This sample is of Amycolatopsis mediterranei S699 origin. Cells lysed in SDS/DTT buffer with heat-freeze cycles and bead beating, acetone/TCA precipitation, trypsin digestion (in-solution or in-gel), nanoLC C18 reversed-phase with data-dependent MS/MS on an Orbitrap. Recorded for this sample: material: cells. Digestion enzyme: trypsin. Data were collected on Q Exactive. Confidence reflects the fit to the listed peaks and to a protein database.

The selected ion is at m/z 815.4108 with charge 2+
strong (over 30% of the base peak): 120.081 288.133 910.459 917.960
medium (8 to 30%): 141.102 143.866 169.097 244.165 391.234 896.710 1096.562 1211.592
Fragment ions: y2 (244.165), y3 (391.234), y8 (910.459), y10 (1096.562), y11 (1211.592), b3-H2O (288.133), Imm-F (120.081)
Top hit: ASFLDSVFTGDVFPK (confidence 0.90)
Molecular formula: C77H112N16O23 | Theoretical neutral mass: 1628.8086 Da | Precursor mass error: -1.0 ppm | Bonds covered: 5 of 14 | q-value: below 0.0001 | From protein: Cell division protein FtsX (RAM_06355, A0A9R0U6N7) | Protein positions: 247-261 | Organism: Amycolatopsis mediterranei | Order not shown by the fragments: A1-L4, S6-V7, F8-V12, P14-K15